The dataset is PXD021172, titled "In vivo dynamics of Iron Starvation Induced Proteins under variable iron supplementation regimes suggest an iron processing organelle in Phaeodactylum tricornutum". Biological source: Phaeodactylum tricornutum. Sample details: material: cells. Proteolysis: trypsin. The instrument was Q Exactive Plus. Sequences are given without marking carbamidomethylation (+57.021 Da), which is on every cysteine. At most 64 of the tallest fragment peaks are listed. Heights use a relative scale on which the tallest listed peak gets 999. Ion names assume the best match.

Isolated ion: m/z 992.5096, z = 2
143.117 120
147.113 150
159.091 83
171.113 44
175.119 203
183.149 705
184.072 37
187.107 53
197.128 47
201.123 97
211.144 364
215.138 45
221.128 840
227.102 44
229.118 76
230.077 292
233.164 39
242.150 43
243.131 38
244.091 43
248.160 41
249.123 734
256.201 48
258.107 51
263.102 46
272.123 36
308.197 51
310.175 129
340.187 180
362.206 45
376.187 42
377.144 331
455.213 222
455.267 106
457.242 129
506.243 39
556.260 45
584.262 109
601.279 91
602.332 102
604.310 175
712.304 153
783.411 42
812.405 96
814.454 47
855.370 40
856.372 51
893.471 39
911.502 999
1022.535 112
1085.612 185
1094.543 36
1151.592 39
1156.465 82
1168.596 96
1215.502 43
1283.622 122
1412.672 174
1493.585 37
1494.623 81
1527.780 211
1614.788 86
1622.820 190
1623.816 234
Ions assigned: 147.113 [y1 +K]; 310.175 [y2 +Y]; 457.242 [y3 +F]; 604.310 [y4 +F]; 814.454 [y6 +PL]; 911.502 [y7 +P]; 1168.596 [y9 +EQ]; 1283.622 [y10 +D]; 1412.672 [y11 +E]; 1622.820 [y13 +PI]; 249.123 [b2 +TF]; 362.206 [b3 +I]; 1527.780 [b13]; 1022.535 [y8-NH3]; 1151.592 [y9-NH3]; 221.128 [a2]; 183.149 [int IP-CO]; 211.144 [int IP]; 215.138 [int IE-CO]; 243.131 [int IE]; 258.107 [int EQ]; 308.197 [int PPL]; 340.187 [int PIE]; 455.213 [int PIED]; 455.267 [int PPLF]; 602.332 [int PPLFF]; 1623.816 [y13 iso1]
Top candidate: TFIPIEDEQPPLFFYK 0.99
Precursor mass error: +0.8 ppm
Intensity explained: 68%
Bonds covered: 11 of 15
Organism: Phaeodactylum tricornutum